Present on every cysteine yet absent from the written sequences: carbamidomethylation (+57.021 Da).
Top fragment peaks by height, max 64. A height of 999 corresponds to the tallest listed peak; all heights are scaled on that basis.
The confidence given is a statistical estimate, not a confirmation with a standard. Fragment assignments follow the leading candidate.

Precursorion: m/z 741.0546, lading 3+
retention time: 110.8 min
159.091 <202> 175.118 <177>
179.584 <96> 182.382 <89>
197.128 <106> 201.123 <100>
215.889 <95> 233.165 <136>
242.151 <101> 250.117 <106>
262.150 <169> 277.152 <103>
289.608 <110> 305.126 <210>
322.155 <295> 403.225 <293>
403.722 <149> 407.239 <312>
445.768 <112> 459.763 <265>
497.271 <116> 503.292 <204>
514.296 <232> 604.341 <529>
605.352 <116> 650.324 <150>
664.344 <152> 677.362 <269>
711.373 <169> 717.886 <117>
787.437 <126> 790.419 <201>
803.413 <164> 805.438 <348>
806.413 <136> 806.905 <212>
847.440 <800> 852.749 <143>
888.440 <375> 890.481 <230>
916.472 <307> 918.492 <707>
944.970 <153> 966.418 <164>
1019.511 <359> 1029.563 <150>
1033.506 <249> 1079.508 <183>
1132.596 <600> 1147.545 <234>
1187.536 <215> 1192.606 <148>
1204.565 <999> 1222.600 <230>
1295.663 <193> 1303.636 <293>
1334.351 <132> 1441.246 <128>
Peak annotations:
m/z 159.091: immonium W
m/z 175.118: y1
m/z 197.128: int(PV)
m/z 201.123: int(IS)
m/z 242.151: int(QI)
m/z 262.150: y2
m/z 403.225: b7^2
m/z 407.239: b3
m/z 459.763: b8^2
m/z 503.292: y4
m/z 604.341: y5
m/z 790.419: y6
m/z 805.438: b7
m/z 847.440: y7
m/z 1033.506: y9
m/z 1147.545: y10
m/z 1187.536: y11-NH3
m/z 1204.565: y11
m/z 1303.636: y12
Peptide: (fo)-HKIPVMALVGNDAGWTQISR
Estimated confidence: 0.80
Close rivals: HK(fo)IPVMALVGNDAGWTQISR (confidence 0.05)
Source protein: 2-hydroxyacyl-CoA lyase 2 (ILVBL, A1L0T0)
Residues: 537-556
Measured neutral mass: 2220.142 Da

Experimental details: Species: Homo sapiens. Recorded for this sample: material: retinal pigment epithelium, organelle-enriched fraction; clinical group: early AMD (Minnesota Grading System stage 2). Peptides were produced with trypsin as the protease. Acquisition was done on Orbitrap Fusion Lumos.